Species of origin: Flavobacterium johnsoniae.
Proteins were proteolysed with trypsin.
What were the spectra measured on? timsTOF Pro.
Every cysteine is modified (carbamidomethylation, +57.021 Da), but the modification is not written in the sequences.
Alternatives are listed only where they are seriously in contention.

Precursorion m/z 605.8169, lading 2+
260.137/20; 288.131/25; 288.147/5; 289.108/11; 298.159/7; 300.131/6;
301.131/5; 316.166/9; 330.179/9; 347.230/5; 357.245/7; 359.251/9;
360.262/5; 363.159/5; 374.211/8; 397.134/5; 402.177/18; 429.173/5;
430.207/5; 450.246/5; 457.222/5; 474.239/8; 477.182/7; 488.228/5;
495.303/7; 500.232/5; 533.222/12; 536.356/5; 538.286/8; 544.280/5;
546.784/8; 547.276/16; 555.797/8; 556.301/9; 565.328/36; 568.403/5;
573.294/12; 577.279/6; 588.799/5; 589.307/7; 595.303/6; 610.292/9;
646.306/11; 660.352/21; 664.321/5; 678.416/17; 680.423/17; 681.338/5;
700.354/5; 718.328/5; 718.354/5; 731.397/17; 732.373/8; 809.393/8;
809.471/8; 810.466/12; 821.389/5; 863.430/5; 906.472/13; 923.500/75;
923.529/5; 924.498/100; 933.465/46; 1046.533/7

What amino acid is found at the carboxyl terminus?
Lysine, i.e. K.

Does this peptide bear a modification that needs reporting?
Modifications to report: none.

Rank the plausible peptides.
TWNMLAFSLK
ID confidence: very high
Could also be: n/a

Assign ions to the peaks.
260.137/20 [a2+]; 288.131/25 [b2+]; 288.147/5 [n/a]; 289.108/11 [n/a]; 298.159/7 [n/a]; 300.131/6 [n/a];
301.131/5 [n/a]; 316.166/9 [int. MLA]; 330.179/9 [n/a]; 347.230/5 [y3+]; 357.245/7 [n/a]; 359.251/9 [n/a];
360.262/5 [n/a]; 363.159/5 [n/a]; 374.211/8 [n/a]; 397.134/5 [n/a]; 402.177/18 [b3+]; 429.173/5 [n/a];
430.207/5 [n/a]; 450.246/5 [n/a]; 457.222/5 [n/a]; 474.239/8 [n/a]; 477.182/7 [n/a]; 488.228/5 [n/a];
495.303/7 [n/a]; 500.232/5 [n/a]; 533.222/12 [b4+]; 536.356/5 [n/a]; 538.286/8 [n/a]; 544.280/5 [n/a];
546.784/8 [y9-NH3++]; 547.276/16 [n/a]; 555.797/8 [n/a]; 556.301/9 [n/a]; 565.328/36 [y5+]; 568.403/5 [n/a];
573.294/12 [n/a]; 577.279/6 [n/a]; 588.799/5 [n/a]; 589.307/7 [n/a]; 595.303/6 [n/a]; 610.292/9 [n/a];
646.306/11 [b5+]; 660.352/21 [n/a]; 664.321/5 [n/a]; 678.416/17 [y6+]; 680.423/17 [n/a]; 681.338/5 [n/a];
700.354/5 [n/a]; 718.328/5 [n/a]; 718.354/5 [n/a]; 731.397/17 [n/a]; 732.373/8 [n/a]; 809.393/8 [n/a];
809.471/8 [y7+]; 810.466/12 [n/a]; 821.389/5 [n/a]; 863.430/5 [n/a]; 906.472/13 [y8-NH3+]; 923.500/75 [y8+];
923.529/5 [n/a]; 924.498/100 [n/a]; 933.465/46 [n/a]; 1046.533/7 [b9-H2O+]

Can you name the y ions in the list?
y3, y5, y6, y7 and y8.

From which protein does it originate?
Phosphatidylcholine 1-acylhydrolase (SAMN05444388_10277, A0A1M5IGF8), residues 148 to 157; the same sequence is also encoded elsewhere (other genes: 1).